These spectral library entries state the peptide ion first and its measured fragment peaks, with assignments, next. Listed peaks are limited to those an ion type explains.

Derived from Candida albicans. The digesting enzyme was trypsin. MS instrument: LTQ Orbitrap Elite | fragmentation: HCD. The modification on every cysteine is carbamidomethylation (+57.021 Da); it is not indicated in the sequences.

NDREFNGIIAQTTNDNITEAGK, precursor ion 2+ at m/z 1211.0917
129.103: 362 y(1)-H2O
130.087: 153 y(1)-NH3
147.114: 268 y(1)
204.136: 604 y(2)
275.173: 988 y(3)
404.217: 529 y(4)
505.265: 995 y(5)
618.352: 156 y(6)
662.291: 171 b(5)
732.393: 445 y(7)
776.333: 212 b(6)
833.358: 160 b(7)
918.449: 268 a(8)
946.445: 609 b(8)
961.464: 164 y(9)
1031.531: 362 a(9)
1059.528: 999 b(9)
1062.515: 228 y(10)
1130.563: 525 b(10)
1163.562: 284 y(11)
1202.586: 696 prec-NH3++
1258.627: 558 b(11)
1359.682: 235 b(12)
1362.656: 338 y(13)
1460.722: 161 b(13)
1475.750: 194 y(14)
1689.794: 328 b(15)
1803.830: 182 b(16)
P(correct): 0.99

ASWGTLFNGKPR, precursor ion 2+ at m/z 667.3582
120.082: 87 immonium F
131.082: 70 a(2)
159.078: 79 b(2)
159.092: 999 immonium W
175.120: 119 y(1)
244.110: 52 internal WG
246.125: 89 internal SW-CO
272.173: 234 y(2)
274.120: 72 internal SW
327.147: 120 b(3)-H2O
345.157: 75 b(3)
384.168: 67 b(4)-H2O
457.290: 125 y(4)
485.216: 47 b(5)-H2O
495.283: 65 y(9)++
571.335: 227 y(5)
579.813: 78 y(10)-NH3++
588.324: 96 y(10)++
701.373: 55 y(6)-NH3
718.404: 451 y(6)
831.488: 265 y(7)
932.537: 178 y(8)
971.546: 65 y(9)-H2O
972.543: 78 y(9)-H2O iso1
989.558: 504 y(9)
1175.637: 62 y(10)
P(correct): 0.99

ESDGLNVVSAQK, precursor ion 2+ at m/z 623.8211
101.072: 408 immonium Q
102.056: 381 a(1)
129.103: 585 y(1)-H2O
130.087: 263 y(1)-NH3
147.114: 498 y(1)
189.088: 294 a(2)
199.072: 455 b(2)-H2O
260.089: 246 internal SDG
275.173: 312 y(2)
314.100: 302 b(3)-H2O
346.211: 298 y(3)
371.122: 762 b(4)-H2O
433.243: 999 y(4)
532.307: 603 y(5)
631.381: 407 y(6)
745.425: 806 y(7)
P(correct): 0.99